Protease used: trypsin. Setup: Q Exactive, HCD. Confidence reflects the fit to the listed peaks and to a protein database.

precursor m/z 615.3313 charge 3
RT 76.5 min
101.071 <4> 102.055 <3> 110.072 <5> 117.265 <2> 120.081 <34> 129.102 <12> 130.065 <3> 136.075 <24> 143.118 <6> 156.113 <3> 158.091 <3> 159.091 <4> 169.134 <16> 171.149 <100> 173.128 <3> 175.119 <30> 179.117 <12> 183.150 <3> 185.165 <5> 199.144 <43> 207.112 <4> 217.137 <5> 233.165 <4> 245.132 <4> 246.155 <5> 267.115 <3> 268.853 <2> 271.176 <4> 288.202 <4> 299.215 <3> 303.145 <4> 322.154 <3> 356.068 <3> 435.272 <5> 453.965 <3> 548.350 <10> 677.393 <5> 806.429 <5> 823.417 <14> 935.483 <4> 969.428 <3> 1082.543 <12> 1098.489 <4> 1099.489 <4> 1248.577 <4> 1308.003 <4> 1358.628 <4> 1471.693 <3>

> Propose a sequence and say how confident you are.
{"VVLMYRFEEELFLR": 0.99}

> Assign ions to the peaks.
102.055 -> imm. E, 120.081 -> imm. F, 136.075 -> imm. Y, 158.091 -> y1-NH3, 171.149 -> a2, 175.119 -> y1, 199.144 -> b2, 217.137 -> int LM-CO, 245.132 -> int LM, 271.176 -> y2-NH3, 288.202 -> y2, 435.272 -> y3, 548.350 -> y4, 677.393 -> y5, 806.429 -> y6, 823.417 -> y12^2, 935.483 -> y7, 1082.543 -> y8

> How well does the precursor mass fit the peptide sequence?
Using the theoretical m/z of 615.3307, one obtains an error of +1.0 ppm.